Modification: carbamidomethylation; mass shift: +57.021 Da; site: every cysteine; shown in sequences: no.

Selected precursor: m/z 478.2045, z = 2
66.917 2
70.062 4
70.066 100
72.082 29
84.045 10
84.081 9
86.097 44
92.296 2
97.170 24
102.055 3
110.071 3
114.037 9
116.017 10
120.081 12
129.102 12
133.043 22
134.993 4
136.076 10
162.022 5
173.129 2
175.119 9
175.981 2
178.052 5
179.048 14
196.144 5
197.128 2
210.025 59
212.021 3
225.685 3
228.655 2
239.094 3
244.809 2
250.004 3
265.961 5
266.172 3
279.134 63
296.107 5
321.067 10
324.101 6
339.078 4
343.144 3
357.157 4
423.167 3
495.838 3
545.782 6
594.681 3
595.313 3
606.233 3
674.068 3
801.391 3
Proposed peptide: no confident match

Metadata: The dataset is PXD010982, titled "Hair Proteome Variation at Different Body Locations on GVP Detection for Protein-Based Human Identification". The sample material stems from Homo sapiens. Sample conditions: material: hair. The protease used was trypsin. The spectra come from Q Exactive, and fragmentation was by HCD.